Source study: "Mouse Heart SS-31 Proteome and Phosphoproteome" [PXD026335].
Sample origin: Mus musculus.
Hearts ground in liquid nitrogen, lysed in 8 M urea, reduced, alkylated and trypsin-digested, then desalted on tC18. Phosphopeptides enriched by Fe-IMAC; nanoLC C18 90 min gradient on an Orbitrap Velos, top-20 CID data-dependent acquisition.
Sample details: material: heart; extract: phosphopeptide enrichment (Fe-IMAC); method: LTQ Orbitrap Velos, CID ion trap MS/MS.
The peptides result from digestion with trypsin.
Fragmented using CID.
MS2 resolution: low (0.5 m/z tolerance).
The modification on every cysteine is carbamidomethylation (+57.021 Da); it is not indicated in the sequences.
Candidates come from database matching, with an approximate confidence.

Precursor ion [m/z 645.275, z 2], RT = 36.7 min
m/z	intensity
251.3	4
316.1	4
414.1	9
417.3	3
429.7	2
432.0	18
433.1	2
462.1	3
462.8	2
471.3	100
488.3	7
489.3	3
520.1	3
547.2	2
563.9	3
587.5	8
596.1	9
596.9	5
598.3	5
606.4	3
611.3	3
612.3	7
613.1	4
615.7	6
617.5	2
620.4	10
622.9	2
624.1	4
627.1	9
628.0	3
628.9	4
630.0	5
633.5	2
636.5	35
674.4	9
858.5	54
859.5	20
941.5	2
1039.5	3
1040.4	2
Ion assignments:
417.3  y3
488.3  y4
617.5  y5
674.4  y6
858.5  y8
1039.5  y9
563.9  y10^2+
432.0  b3
941.5  y9-98
471.3  y9-98^2+
414.1  b3-18
598.3  b5-18
596.1  prec-98^2+
636.5  prec-18^2+
433.1  b3 iso1
489.3  y4 iso1
859.5  y8 iso1
1040.4  y9 iso1
Sequence: YST[Phospho]PSGEALER (very strong)
Modified residues: phosphorylation on T3; Elemental formula: C51H81N14O23P; Theoretical neutral mass: 1288.5337 Da; Intensity explained: 75%; Bond coverage: 7 of 10; From protein: Isoform 3 of Titin (Ttn, A2ASS6-3); Location: 4933-4943; Measured neutral mass: 1288.535 Da; Residues the ladder does not order: P4-S5, L9-R11